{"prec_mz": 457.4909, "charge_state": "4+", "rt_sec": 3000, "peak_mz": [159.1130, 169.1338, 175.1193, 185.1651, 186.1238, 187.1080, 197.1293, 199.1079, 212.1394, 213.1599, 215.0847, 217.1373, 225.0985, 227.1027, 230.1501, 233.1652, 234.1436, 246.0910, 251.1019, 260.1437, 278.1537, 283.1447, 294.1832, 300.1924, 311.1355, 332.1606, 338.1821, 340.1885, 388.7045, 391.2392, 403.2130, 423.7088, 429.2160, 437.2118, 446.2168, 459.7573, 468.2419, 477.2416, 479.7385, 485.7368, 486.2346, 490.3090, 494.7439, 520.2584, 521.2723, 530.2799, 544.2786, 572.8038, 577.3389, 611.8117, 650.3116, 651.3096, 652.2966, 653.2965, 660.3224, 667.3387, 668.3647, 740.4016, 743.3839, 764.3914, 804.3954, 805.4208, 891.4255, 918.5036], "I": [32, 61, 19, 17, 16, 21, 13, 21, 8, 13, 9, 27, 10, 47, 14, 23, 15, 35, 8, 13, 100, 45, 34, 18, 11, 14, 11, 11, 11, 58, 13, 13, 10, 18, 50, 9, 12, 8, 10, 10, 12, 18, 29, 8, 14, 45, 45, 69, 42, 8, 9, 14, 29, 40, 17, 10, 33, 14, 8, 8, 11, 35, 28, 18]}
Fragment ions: y2 +MK 278.15 | y3 +I 391.24 | y4 +V 490.31 | y5 +S 577.34 | y6 +Y 740.40 | b2 +MN 246.09 | b4 +VK[Carbamidomethyl] 530.28 | b5 +H 667.34 | b6 +H 804.40 | b7 +S 891.43 | b7++ 446.22 | b8++ +P 494.74 | b9++ +V 544.28 | y2-H2O 260.14 | y8-H2O++ 459.76 | b5-NH3 650.31 | b7-H2O++ 437.21 | b8-H2O++ 485.74 | b8-NH3++ 486.23 | b11-H2O++ 660.32 | int(SVI) 300.19
Rank 1: MNVK[Carbamidomethyl]HHSPVYSVIMK
Probability correct: 35%
Other candidates: MNVKH[Carbamidomethyl]HSPVYSVIMK [25%]; MNVKHH[Carbamidomethyl]SPVYSVIMK [10%]
The peaks do not settle the modification site.

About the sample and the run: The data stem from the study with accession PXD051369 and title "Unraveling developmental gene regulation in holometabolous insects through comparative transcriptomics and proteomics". Sampled organism(s): Bombyx mori. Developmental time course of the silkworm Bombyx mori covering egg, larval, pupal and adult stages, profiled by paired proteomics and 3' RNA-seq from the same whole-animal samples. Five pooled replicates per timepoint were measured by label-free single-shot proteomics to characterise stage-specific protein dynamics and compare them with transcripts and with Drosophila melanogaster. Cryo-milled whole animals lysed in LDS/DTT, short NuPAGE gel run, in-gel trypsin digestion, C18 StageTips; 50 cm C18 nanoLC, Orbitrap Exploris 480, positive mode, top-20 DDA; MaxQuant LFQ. Conditions of this sample: material: whole animal; time: egg, freshly laid (white); stage: egg. Digestion was done with trypsin. Acquired on Orbitrap Exploris 480 with HCD.